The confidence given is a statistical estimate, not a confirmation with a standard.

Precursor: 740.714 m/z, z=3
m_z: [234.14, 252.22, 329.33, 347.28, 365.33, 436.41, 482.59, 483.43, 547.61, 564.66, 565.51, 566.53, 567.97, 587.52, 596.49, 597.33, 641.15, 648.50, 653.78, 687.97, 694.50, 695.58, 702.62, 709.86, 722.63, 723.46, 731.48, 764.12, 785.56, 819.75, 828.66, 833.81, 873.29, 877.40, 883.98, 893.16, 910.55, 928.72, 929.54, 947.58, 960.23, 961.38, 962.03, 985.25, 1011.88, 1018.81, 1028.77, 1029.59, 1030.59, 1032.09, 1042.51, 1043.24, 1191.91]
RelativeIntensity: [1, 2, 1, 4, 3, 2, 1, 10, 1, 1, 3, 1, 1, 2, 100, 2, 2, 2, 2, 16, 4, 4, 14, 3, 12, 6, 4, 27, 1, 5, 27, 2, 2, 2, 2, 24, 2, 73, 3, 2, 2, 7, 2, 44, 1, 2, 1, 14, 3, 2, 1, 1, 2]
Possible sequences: {"DK(+8.01)IAEEGYDPEYGAR(+10.01)PLIR(+10.01)": "secure, 99%"}
Mods: a heavy SILAC label on K2, a heavy SILAC label on R15 and a heavy SILAC label on R19
Elemental formula: C79[13C]18H150N16[15N]10O32
Matched intensity: 80%
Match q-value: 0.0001
Neutral mass: 2219.120 Da
Ion assignments: 483.43 -> y8++, 1191.91 -> y10 +PE, 596.49 -> y10++, 764.12 -> y13++ +GYD, 828.66 -> y14++ +E, 893.16 -> y15++ +E, 928.72 -> y16++ +A, 985.25 -> y17++ +I, 702.62 -> y18+++ +K(+8.01), 365.33 -> b3 +DK(+8.01)I, 436.41 -> b4 +A, 565.51 -> b5 +E, 694.50 -> b6 +E, 1029.59 -> b9 +GYD, 709.86 -> b12++ +PEY, 1018.81 -> b18++, 947.58 -> y8-H2O, 819.75 -> y14-H2O++, 883.98 -> y15-H2O++, 347.28 -> b3-H2O, 566.53 -> b5 M+1, 1030.59 -> b9 M+1

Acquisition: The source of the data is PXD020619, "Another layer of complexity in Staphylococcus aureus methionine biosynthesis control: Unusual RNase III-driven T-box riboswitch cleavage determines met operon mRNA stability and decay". Derived from Staphylococcus aureus subsp. aureus str. Newman. Sample conditions: strain: Newman; material: cells; medium: chemically defined medium without methionine; treatment: methionine addition after methionine deprivation; dose: 10 mM methionine. Cleavage enzyme: trypsin. The fragment scans are low resolution (about ±0.5 m/z).